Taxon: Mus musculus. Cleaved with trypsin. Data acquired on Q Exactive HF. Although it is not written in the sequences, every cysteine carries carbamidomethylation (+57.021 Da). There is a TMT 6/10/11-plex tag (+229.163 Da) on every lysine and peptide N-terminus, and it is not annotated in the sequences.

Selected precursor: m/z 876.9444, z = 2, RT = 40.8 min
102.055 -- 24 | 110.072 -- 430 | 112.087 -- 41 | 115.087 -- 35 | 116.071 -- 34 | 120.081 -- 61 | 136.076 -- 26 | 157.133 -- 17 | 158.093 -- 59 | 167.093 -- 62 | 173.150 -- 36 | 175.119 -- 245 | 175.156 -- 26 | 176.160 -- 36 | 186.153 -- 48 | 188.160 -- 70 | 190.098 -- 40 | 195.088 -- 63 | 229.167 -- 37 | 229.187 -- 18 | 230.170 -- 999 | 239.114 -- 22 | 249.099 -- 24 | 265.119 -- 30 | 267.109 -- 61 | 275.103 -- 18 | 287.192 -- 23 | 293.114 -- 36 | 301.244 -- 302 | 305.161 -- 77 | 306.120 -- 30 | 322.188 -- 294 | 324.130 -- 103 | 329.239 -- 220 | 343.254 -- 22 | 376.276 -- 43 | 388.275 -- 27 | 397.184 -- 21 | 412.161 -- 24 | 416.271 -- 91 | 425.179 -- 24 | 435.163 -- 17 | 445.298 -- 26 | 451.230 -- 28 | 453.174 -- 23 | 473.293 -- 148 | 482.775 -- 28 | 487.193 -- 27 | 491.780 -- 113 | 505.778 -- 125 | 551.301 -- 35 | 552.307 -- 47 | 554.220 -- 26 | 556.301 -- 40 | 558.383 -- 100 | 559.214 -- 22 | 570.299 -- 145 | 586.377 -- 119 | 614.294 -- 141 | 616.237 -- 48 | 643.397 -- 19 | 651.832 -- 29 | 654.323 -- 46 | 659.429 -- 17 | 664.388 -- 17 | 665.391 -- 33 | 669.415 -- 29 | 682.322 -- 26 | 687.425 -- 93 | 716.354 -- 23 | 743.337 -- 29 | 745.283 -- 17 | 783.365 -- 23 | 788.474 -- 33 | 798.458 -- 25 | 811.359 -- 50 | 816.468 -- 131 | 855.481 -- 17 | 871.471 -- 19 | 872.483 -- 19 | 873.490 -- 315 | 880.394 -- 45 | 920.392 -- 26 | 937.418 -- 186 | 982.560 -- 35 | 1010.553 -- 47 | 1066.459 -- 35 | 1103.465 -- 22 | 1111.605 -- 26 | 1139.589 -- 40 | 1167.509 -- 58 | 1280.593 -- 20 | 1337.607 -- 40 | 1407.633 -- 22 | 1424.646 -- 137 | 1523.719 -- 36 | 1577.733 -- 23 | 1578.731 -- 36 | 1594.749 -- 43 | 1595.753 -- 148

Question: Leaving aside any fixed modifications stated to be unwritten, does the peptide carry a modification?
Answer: The answer is no.

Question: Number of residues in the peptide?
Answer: Its length is 13 residues.

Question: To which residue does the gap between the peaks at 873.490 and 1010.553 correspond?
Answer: The gap is 137.063, which matches histidine (H), residue mass 137.059.

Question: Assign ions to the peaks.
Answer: 175.119 (y1); 322.188 (y2); 451.230 (y3); 614.294 (y4); 743.337 (y5); 880.394 (y6); 937.418 (y7); 1066.459 (y8); 1167.509 (y9); 1280.593 (y10); 1337.607 (y11); 1424.646 (y12); 329.239 (b1); 416.271 (b2); 473.293 (b3); 586.377 (b4); 687.425 (b5); 816.468 (b6); 873.490 (b7); 1010.553 (b8); 505.778 (b8 2+); 1139.589 (b9); 570.299 (b9 2+); 651.832 (b10 2+); 716.354 (b11 2+); 158.093 (y1-NH3); 305.161 (y2-NH3); 920.392 (y7-NH3); 669.415 (b5-H2O); 798.458 (b6-H2O); 855.481 (b7-H2O); 301.244 (a1); 388.275 (a2); 445.298 (a3); 558.383 (a4); 659.429 (a5); 788.474 (a6); 982.560 (a8); 167.093 (internal GH-CO); 195.088 (internal GH); 239.114 (internal HE-CO); 249.099 (internal HE-H2O); 265.119 (internal EY-CO); 267.109 (internal HE); 275.103 (internal EY-H2O); 293.114 (internal EY); 306.120 (internal EGH-H2O); 324.130 (internal EGH); 425.179 (internal TEGH); 453.174 (internal EGHE); 487.193 (internal GHEY); 559.214 (internal HEYE); 102.055 (immonium E); 110.072 (immonium H); 112.087 (immonium R-NH3); 120.081 (immonium F); 136.076 (immonium Y); 230.170 (whole tag)

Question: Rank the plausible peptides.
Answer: VSGLTEGHEYEFR
Probability correct: 99%

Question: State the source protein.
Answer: Titin (Ttn, A2ASS6), residues 23505 to 23517.